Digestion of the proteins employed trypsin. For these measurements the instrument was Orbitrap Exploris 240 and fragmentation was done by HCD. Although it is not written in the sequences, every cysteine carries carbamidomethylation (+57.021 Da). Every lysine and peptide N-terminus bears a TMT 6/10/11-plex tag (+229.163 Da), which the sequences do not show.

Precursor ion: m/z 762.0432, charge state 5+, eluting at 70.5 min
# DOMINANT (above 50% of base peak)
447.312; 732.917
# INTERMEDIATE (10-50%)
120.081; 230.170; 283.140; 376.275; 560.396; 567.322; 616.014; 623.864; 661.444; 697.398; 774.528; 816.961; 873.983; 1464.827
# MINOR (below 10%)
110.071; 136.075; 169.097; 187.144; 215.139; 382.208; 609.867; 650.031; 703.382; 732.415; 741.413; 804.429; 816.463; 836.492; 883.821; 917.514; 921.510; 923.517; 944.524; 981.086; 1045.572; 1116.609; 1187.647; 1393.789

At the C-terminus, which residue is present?
K, that is, lysine.

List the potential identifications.
- KLGESCIFAPANVTSEKEIQAALTLAK | secure, 99%

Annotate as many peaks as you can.
y1	376.275
y2	447.312
y3	560.396
y4	661.444
y5	774.528
y14++	981.086
b6++	567.322
b7++	623.864
b8	1393.789
b8++	697.398
b9	1464.827
b9++	732.917
b11++	816.961
b12++	873.983
b13++	923.517
b18+++	883.821
b19+++	921.510
b6-NH3	1116.609
internal AP	169.097
internal LT-CO	187.144
internal LT	215.139
internal PAN	283.140
internal PANV	382.208
internal SEKE	703.382
F immonium	120.081
tag ion	230.170